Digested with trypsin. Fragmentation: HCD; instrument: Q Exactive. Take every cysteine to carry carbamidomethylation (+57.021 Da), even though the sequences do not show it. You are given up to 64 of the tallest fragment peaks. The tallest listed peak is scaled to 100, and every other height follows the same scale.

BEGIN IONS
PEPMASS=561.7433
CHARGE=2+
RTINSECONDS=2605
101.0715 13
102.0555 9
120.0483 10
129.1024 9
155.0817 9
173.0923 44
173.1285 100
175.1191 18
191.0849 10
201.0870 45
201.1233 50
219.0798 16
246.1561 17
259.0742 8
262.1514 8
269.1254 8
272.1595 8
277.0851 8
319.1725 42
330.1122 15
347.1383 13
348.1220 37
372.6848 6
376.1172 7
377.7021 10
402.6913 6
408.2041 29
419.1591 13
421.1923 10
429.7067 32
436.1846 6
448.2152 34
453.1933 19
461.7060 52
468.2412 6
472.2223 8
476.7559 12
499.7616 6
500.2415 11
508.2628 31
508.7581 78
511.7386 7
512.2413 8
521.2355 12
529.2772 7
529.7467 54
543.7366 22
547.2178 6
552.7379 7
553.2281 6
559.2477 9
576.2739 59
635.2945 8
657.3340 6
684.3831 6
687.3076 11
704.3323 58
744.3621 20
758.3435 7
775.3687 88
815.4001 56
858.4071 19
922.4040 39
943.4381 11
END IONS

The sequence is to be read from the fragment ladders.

At charge 2+, a precursor m/z of 561.7433 gives a neutral mass of 1121.472 Da.

Start at 19.018 (water plus a proton) and follow the y series from the C-terminus:
y1 175.1191: +156.1013 = R
y2 262.1514: +87.0323 = S
y3 319.1725: +57.0211 = G
y4 448.2152: +129.0427 = E
y5 576.2739: +128.0587 = Q
y6 704.3323: +128.0584 = Q
y7 775.3687: +71.0364 = A
y8 922.4040: +147.0353 = M(+15.99)
Between the last y ion and the whole peptide (MH+): 200.08 = a mass that would fit A + E

b series, N-terminal residue first, counted from a proton (1.007):
b2 201.0870: +200.0797 = a mass that would fit A + E
b3 348.1220: +147.0350 = M(+15.99)
b4 419.1591: +71.0371 = A
b5 547.2178: +128.0587 = Q

That gives {200.0797}M[Oxidation]AQQEGSR; these steps do not settle the rest.

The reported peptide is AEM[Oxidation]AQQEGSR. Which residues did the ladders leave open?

200.0797 = AE (calculated 200.080)
Whole peptide: calculated 1121.477 Da, measured 1121.472.

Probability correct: 0.90
Fragment matches:
- 775.37: y7
- 576.27: y5
- 704.33: y6
- 529.75: precursor-CH4SO²⁺
- 461.71: y8²⁺
- 201.09: b2
- 173.09: a2
- 319.17: y3
- 922.40: y8
- 348.12: b3
- 448.22: y4
- 429.71: y8-CH4SO²⁺
- 858.41: y8-CH4SO
- 453.19: y8-NH3²⁺
- 175.12: y1
- 219.08: internal M[Oxidation]A
- 330.11: b3-H2O
- 419.16: b4
- 347.14: internal M[Oxidation]AQ
- 101.07: Q immonium
- 687.31: y6-NH3
- 191.08: internal M[Oxidation]A-CO
- 102.06: E immonium
- 559.25: y5-NH3
- 259.07: internal EM[Oxidation]-H2O
- 262.15: y2
- 277.09: internal EM[Oxidation]
- 552.74: precursor-H2O²⁺
- 758.34: y7-NH3
- 547.22: b5
- 553.23: precursor-NH3²⁺